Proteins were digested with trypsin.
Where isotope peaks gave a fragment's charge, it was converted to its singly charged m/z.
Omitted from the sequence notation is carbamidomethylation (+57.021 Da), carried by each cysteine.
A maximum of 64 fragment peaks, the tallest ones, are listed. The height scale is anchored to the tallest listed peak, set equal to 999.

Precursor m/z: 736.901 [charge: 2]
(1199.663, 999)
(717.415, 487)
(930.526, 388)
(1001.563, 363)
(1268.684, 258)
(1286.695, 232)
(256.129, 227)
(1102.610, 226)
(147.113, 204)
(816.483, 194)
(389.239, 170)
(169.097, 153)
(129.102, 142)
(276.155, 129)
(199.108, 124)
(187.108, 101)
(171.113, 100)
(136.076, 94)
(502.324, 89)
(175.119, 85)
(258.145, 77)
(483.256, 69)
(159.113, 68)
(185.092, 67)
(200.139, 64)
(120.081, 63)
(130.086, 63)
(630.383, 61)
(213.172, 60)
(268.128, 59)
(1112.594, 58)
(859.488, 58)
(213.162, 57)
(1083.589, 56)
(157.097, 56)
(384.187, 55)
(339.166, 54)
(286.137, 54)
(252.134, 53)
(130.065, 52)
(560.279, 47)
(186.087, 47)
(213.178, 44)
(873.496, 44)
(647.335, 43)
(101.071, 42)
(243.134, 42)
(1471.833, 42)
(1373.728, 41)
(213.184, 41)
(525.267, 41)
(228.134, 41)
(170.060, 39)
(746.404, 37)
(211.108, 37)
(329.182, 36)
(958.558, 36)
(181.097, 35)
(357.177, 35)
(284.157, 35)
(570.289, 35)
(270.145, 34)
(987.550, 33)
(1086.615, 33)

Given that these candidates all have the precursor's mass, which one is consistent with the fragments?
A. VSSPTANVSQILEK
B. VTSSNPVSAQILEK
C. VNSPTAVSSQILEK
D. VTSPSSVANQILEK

A = VSSPTANVSQILEK.

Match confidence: 99%
Matched peaks: 101.071 = immonium Q | 129.102 = y1-H2O | 130.086 = y1-NH3 | 147.113 = y1 | 157.097 = int. SP-CO | 159.113 = a2 | 169.097 = b2-H2O | 171.113 = int. PT-CO | 181.097 = int. PT-H2O | 185.092 = int. SP | 186.087 = int. AN | 187.108 = b2 | 199.108 = int. PT | 243.134 = int. LE | 252.134 = int. PTA-H2O | 256.129 = b3-H2O | 258.145 = y2-H2O | 268.128 = int. SPT-H2O | 270.145 = int. PTA | 276.155 = y2 | 286.137 = int. SPT | 329.182 = int. SQI | 357.177 = int. SPTA | 384.187 = int. PTAN | 389.239 = y3 | 483.256 = int. PTANV | 502.324 = y4 | 525.267 = b6-H2O | 570.289 = int. PTANVS | 630.383 = y5 | 717.415 = y6 | 816.483 = y7 | 930.526 = y8 | 1001.563 = y9 | 1102.610 = y10 | 1199.663 = y11 | 1268.684 = y12-H2O | 1286.695 = y12 | 1373.728 = y13